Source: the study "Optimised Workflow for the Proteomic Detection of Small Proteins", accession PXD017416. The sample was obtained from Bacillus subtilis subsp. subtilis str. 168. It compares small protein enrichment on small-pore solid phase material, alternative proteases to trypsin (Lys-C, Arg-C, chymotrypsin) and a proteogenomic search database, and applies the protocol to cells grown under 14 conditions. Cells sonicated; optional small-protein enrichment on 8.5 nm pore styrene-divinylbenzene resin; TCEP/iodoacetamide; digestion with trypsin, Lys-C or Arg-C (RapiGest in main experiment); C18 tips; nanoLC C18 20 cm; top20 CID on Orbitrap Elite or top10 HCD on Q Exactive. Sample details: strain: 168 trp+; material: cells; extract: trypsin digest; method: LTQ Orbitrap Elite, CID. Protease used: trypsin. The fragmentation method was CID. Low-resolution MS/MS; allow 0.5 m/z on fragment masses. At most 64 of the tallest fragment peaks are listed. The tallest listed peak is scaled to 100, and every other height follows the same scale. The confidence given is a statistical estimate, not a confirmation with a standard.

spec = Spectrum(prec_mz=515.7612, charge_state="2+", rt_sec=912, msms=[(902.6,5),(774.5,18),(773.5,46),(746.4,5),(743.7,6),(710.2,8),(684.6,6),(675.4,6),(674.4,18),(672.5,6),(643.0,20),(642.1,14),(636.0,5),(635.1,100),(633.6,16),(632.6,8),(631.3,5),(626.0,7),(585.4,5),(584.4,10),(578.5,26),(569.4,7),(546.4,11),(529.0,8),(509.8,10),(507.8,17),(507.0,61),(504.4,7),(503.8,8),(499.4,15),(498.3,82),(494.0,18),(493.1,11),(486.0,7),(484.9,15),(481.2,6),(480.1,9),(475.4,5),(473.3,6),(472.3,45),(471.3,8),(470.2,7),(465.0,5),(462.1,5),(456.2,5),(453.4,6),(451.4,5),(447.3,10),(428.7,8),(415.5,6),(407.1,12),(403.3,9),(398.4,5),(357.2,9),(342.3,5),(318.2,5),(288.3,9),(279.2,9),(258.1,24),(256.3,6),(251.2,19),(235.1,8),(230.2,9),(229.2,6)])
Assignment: (cam)-AEVQVENGK
Posterior probability: 0.75
Also possible: AE(cam)VQVENGK (confidence 0.10)
Too few site-determining ions to place the modification firmly.
Protein: Diaminopimelate epimerase (dapF, O32114)
Location: 109-117
Observed mass: 1029.508 Da
Identified fragments for the first candidate: 318.2 (y3), 447.3 (y4), 546.4 (y5), 674.4 (y6), 773.5 (y7), 902.6 (y8), 258.1 (b2), 357.2 (b3), 584.4 (b5), 230.2 (a2), 507.0 (parent-H2O++), 585.4 (b5 iso1), 675.4 (y6 iso1), 774.5 (y7 iso1)